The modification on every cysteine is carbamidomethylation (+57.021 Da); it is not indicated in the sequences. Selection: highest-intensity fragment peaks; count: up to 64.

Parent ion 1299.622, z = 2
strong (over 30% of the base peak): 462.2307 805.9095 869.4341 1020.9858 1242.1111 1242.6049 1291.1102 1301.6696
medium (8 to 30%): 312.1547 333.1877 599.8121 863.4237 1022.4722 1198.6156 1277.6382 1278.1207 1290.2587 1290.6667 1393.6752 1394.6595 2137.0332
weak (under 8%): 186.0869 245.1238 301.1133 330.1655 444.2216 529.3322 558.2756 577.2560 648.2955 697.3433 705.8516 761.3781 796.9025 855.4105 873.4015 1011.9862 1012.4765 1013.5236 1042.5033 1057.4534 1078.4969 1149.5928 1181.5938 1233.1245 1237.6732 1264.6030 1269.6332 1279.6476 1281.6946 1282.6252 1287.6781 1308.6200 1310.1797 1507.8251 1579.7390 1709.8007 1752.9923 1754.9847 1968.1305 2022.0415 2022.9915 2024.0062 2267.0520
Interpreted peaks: {"y(3)": 333.1877, "y(4)": 462.2307, "y(5)": 577.2560, "y(6)": 648.2955, "y(7)": 761.3781, "y(11)": 1198.6156, "y(11)(2+)": 599.8121, "y(13)(2+)": 705.8516, "y(15)(2+)": 805.9095, "y(16)(2+)": 863.4237, "y(18)(2+)": 1020.9858, "y(19)(2+)": 1078.4969, "y(22)(2+)": 1242.1111, "b(3)": 330.1655, "b(5)": 558.2756, "b(7)": 873.4015, "y(2)-17": 245.1238, "y(4)-18": 444.2216, "y(11)-17": 1181.5938, "y(13)-17": 1393.6752, "y(13)-17(2+)": 697.3433, "y(15)-18(2+)": 796.9025, "y(18)-18(2+)": 1011.9862, "y(18)-17(2+)": 1012.4765, "b(3)-18": 312.1547, "b(9)-18": 1057.4534, "precursor-17(2+)": 1291.1102, "y(22)(2+) isotope": 1242.6049}
Best candidate: DTILDWEDSLPDRD[-18.0106]LALADEASR
Estimated confidence: strong
Formula: C111H172N30O42; Calculated mass: 2597.2245 Da; Matched intensity: 66%; Cleavages seen: 13 of 22; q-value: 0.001; Protein: NAD-dependent protein deacylase sirtuin-6 (SIRT6, Q8N6T7); Position in protein: 183-205; Organism: Homo sapiens; Precursor neutral mass: 2597.229 Da; Order taken from the database: T2-I3, W6-E7, S9-L10, P11-D12, R13-A16, A21-R23

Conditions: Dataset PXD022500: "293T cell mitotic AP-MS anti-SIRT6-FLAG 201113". Sample from Homo sapiens. Experimental condition: strain: HEK293T; material: cells; treatment: paclitaxel (mitotic arrest); time: mitosis; medium: DMEM with 10% fetal bovine serum; extract: anti-FLAG immunoprecipitation, in-gel digest. The proteins had been digested by trypsin. MS/MS on Q Exactive HF, fragmentation by HCD.